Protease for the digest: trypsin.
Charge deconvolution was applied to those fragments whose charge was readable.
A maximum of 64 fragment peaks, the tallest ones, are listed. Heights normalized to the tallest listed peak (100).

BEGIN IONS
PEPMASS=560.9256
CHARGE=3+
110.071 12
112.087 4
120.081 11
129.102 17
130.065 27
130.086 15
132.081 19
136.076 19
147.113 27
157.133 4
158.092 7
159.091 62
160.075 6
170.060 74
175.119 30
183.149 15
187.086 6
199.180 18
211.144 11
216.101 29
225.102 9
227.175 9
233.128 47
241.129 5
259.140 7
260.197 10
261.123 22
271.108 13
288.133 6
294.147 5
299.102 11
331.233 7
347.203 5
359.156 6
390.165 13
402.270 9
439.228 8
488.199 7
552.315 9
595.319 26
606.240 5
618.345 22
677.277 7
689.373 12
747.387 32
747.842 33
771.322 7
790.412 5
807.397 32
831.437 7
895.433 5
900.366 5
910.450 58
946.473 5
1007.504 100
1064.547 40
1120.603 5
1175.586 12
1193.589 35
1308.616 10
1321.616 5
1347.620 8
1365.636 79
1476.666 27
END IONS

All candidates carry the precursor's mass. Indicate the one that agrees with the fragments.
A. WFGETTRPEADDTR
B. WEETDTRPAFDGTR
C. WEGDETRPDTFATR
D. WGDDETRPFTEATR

Final answer: C, WEGDETRPDTFATR. Looking at matched b and y ions, we get 3 for A, 3 for B, 9 for C and 3 for D.

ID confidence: 99%
Assigned peaks: 1365.636 y12, 159.091 immonium W, 1064.547 y9, 1193.589 y10, 747.842 y13^2+, 807.397 y7, 175.119 y1, 1476.666 y13-18, 595.319 y5, 1175.586 y10-18, 120.081 immonium F, 1308.616 y11, 1347.620 y12-18, 158.092 y1-17, 259.140 y2-17, 288.133 a2, 347.203 y3, 946.473 y8-17, 112.087 immonium R-17